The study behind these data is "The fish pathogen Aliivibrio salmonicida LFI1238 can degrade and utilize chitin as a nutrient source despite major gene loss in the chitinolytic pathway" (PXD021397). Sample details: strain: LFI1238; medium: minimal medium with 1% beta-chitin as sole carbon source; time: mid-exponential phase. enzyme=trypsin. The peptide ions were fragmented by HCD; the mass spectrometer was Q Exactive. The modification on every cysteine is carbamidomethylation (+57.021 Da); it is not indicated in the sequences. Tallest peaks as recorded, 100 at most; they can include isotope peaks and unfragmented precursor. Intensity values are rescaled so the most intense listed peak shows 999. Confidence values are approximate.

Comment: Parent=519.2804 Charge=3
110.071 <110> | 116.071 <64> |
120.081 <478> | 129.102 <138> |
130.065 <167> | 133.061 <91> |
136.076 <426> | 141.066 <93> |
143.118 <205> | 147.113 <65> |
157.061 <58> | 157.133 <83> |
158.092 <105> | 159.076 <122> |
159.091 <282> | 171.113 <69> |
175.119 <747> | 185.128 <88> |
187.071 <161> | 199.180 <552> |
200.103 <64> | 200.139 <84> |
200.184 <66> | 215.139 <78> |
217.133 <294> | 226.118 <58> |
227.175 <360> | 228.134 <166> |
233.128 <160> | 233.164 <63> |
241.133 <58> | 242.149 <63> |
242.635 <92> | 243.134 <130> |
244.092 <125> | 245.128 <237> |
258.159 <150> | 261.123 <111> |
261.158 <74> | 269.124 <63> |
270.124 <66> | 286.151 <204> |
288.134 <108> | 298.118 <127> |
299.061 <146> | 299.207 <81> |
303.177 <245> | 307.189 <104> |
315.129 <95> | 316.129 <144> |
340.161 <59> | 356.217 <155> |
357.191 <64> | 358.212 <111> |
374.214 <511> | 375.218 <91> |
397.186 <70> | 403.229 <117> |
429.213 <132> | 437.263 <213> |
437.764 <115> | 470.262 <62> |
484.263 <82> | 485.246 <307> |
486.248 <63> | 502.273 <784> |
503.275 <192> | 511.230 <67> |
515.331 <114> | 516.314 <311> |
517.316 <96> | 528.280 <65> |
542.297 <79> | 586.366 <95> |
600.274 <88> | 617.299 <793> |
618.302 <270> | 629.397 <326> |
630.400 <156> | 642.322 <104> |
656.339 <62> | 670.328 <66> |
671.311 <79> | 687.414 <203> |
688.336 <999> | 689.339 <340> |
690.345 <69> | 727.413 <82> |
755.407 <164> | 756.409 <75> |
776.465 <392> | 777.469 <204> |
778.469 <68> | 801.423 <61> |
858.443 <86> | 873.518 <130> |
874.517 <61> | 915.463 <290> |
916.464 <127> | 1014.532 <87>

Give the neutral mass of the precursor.
A neutral mass of 1554.819 Da follows from (m/z − 1.00728) × 3.

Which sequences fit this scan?
- ILEWVGGIADQAQR: 0.99

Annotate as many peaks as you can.
688.336 y6, 617.299 y5, 502.273 y4, 175.119 y1, 199.180 a2, 374.214 y3, 227.175 b2, 689.339 y6 isotope, 485.246 y4-NH3, 915.463 y9, 159.091 imm. W, 618.302 y5 isotope, 303.177 y2, 143.118 int GI-CO, 286.151 y2-NH3, 503.275 y4 isotope, 228.134 int GGI, 755.407 b7, 187.071 int AD, 356.217 b3, 316.129 int EW, 429.213 int LEW, 243.134 int LE, 298.118 int EW-H2O, 916.464 y9 isotope, 244.092 int DQ, 159.076 int AD-CO, 288.134 int EW-CO, 158.092 y1-NH3, 315.129 int ADQ, 375.218 y3 isotope, 185.128 int IA, 600.274 y5-NH3, 1014.532 y10, 858.443 y8, 157.133 int IA-CO, 484.263 y4-H2O, 727.413 a7, 671.311 y6-NH3, 542.297 b4, 215.139 int LE-CO, 756.409 b7 isotope, 171.113 int GI, 690.345 y6 2nd isotope, 200.184 a2 isotope, 670.328 y6-H2O, 528.280 int LEWV, 357.191 y3-NH3, 200.103 int QA, 242.149 int GIA, 486.248 y4-NH3 isotope, 801.423 y7

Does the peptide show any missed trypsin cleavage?
Zero missed sites.